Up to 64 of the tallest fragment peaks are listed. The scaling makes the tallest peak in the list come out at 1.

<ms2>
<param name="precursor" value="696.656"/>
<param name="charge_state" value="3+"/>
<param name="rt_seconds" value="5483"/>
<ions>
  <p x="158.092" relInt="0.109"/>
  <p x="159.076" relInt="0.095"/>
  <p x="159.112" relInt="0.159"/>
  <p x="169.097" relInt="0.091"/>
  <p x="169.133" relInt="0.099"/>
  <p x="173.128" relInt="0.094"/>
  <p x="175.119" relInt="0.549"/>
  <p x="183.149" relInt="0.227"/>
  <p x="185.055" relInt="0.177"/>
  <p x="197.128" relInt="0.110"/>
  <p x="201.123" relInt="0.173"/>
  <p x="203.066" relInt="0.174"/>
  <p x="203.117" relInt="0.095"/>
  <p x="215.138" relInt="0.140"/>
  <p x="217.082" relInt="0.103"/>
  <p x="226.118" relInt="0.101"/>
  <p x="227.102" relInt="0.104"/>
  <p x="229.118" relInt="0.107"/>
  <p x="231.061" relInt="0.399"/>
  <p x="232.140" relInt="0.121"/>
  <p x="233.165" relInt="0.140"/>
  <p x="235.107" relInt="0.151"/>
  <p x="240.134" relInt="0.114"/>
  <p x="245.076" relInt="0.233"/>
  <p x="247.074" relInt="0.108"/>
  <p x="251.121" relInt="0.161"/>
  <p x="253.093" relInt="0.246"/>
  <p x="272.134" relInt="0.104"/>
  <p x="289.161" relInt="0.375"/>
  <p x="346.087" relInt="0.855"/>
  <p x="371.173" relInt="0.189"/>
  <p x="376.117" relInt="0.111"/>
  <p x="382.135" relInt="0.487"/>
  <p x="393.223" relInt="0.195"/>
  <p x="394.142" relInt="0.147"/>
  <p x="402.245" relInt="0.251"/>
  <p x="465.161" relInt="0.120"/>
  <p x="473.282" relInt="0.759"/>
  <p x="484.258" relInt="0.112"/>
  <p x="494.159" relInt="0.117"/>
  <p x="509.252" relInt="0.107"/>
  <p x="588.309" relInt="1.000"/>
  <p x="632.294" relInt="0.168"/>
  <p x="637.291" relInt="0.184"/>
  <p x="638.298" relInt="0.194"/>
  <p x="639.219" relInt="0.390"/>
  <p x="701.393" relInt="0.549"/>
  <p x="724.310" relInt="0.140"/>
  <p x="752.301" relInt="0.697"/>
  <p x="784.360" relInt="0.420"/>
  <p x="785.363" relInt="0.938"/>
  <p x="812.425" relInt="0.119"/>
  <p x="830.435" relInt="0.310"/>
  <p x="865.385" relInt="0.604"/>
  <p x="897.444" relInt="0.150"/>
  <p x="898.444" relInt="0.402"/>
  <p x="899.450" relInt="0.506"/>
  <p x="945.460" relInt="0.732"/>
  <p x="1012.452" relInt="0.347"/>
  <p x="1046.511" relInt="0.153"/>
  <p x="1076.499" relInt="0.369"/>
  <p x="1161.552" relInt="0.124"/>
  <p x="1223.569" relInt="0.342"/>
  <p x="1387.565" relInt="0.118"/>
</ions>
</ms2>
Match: DHQ[Deamidated]PC[Carbamidomethyl]IIFMDEIDAIGGR
Conf.: 99%
PTMs: deamidation on Q3 and carbamidomethylation on C5
Elemental formula: C89H138N24O30S2
Calculated mass: 2086.9452 Da
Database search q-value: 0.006
Precursor neutral mass: 2086.946 Da
Residues the ladder does not order: D1-H2, P4-C5
Ions assigned:
175.12	y1
232.14	y2
289.16	y3
402.25	y4
473.28	y5
588.31	y6
701.39	y7
830.44	y8
945.46	y9
1076.50	y10
1223.57	y11
253.09	b2
382.14	b3
639.22	b5
752.30	b6
865.39	b7
1012.45	b8
1387.57	b11
158.09	y1-NH3
272.13	y3-NH3
812.43	y8-H2O
724.31	a6
201.12	int. ID-CO
217.08	int. DE-CO
227.10	int. Q[Deamidated]P
229.12	int. ID
245.08	int. DE
247.07	int. MD
371.17	int. PC[Carbamidomethyl]I
376.12	int. MDE
394.14	int. FMD
484.26	int. PC[Carbamidomethyl]II

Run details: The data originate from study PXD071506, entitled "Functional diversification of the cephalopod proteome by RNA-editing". The study's record names Homo sapiens and Doryteuthis pealeii. Protease: trypsin. The fragmentation method was HCD, and the measurements were made on Orbitrap Exploris 480.